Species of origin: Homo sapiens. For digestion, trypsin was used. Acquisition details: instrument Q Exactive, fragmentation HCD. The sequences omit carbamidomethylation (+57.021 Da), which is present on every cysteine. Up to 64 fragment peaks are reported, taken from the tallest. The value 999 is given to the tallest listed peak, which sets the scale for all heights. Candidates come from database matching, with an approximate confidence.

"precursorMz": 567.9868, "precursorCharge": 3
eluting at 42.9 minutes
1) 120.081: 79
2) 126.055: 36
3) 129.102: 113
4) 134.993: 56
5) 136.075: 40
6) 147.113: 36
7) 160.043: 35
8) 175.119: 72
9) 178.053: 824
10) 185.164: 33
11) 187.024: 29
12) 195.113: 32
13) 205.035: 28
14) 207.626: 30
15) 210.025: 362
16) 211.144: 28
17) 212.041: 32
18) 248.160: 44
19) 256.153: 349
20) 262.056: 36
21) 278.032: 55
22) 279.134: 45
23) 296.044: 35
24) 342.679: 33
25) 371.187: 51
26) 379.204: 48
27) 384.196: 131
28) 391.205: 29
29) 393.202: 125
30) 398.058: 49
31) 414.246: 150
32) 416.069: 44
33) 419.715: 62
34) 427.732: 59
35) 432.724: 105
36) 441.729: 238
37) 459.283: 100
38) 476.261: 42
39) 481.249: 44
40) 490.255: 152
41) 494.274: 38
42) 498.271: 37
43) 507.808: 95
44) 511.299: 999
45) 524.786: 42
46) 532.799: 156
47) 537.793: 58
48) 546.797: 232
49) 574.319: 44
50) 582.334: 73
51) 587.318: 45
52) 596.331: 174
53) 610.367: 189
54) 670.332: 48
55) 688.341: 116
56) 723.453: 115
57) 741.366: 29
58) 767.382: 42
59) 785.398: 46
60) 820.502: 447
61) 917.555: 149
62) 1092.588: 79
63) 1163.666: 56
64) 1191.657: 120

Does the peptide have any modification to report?
Yes. What should be reported: acetylation on the N-terminus.

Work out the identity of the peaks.
175.119: y1 +R | 414.246: y4 +PAA | 207.626: y4(2+) | 511.299: y5 +P | 256.153: y5(2+) | 610.367: y6 +V | 723.453: y7 +L | 820.502: y8 +P | 917.555: y9 +P | 459.283: y9(2+) | 507.808: y10(2+) +P | 688.341: b5 | 785.398: b6 +P | 393.202: b6(2+) | 441.729: b7(2+) +P | 490.255: b8(2+) +P | 1092.588: b9 +L | 546.797: b9(2+) | 1191.657: b10 +V | 596.331: b10(2+) | 494.274: y5-NH3 | 670.332: b5-H2O | 767.382: b6-H2O | 384.196: b6-H2O(2+) | 432.724: b7-H2O(2+) | 481.249: b8-H2O(2+) | 537.793: b9-H2O(2+) | 1163.666: a10 | 195.113: PP internal | 211.144: PL internal

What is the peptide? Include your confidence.
(ac)-MRKETPPPLVPPAAR
Confidence: almost certain

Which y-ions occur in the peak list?
y1, y4, y5, y6, y7, y8, y9 and y10.

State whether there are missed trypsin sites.
2, located after R2 and K3.

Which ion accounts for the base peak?
The peak at m/z 511.299 is the ion y5, which here means the last 5 residues (PPAAR), charge 1+.